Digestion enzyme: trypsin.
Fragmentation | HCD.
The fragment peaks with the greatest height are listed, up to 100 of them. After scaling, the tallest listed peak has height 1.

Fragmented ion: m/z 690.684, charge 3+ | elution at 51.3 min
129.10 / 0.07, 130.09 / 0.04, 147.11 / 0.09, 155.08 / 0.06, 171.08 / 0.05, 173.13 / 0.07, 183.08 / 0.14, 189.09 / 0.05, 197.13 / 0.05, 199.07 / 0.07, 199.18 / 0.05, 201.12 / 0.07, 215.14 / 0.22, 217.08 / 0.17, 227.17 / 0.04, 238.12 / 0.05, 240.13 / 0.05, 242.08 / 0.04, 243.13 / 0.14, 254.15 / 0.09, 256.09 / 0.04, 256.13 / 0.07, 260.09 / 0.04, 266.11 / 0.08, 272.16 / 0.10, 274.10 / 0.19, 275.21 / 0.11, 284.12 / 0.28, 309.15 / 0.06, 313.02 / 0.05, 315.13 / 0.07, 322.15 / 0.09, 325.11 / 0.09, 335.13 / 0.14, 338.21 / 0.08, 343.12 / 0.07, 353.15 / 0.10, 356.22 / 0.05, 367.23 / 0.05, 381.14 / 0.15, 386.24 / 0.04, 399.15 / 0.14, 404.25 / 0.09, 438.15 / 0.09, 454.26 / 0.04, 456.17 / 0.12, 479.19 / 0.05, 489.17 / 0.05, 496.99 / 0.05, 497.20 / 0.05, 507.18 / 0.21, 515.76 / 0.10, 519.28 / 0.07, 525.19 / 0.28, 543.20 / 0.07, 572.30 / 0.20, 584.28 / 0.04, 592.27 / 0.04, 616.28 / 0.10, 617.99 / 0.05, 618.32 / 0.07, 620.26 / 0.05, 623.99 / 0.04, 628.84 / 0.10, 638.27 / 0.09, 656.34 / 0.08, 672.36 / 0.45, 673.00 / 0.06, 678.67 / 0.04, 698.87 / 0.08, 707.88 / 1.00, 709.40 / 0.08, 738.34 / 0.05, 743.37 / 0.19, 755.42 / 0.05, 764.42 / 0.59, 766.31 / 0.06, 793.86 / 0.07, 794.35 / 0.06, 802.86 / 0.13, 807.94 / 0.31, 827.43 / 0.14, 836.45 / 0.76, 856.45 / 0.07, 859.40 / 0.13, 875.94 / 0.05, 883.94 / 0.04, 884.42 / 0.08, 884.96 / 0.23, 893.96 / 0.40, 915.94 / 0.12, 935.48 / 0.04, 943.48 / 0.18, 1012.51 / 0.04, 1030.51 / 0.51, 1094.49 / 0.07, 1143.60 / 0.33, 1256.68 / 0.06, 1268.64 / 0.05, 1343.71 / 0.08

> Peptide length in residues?
20 residues.

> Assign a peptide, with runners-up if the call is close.
  [-17.0265]-QATDGSLASILSSLSHDEKK - 99%

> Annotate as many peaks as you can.
707.88 is y13^2, 836.45 is y16^2, 764.42 is y14^2, 1030.51 is y9, 672.36 is y12^2, 893.96 is y17^2, 1143.60 is y10, 807.94 is y15^2, 525.19 is b6-H2O, 284.12 is b3, 884.96 is y17-H2O^2, 572.30 is y10^2, 743.37 is y6, 274.10 is internal TDG, 943.48 is y8, 217.08 is internal TD, 381.14 is b4-H2O, 399.15 is b4, 183.08 is b2, 456.17 is b5, 275.21 is y2, 628.84 is y11^2, 515.76 is y9^2, 272.16 is internal SLA, 147.11 is y1, 254.15 is internal SLA-H2O, 638.27 is b7-H2O, 404.25 is y3, 1343.71 is y12, 266.11 is b3-H2O, 698.87 is y13-H2O^2, 129.10 is y1-H2O, 519.28 is y4, 173.13 is internal SL-CO, 199.07 is internal TD-H2O, 856.45 is y7, 256.13 is a3, 201.12 is internal SL, 543.20 is b6, 155.08 is a2, 1256.68 is y11, 755.42 is y14-H2O^2, 199.18 is internal IL-CO, 189.09 is internal TD-CO, 935.48 is y18-H2O^2, 227.17 is internal IL, 260.09 is internal DGS, 386.24 is y3-H2O, 242.08 is internal DGS-H2O, 1012.51 is y9-H2O, 256.09 is internal TDG-H2O, 130.09 is y1-NH3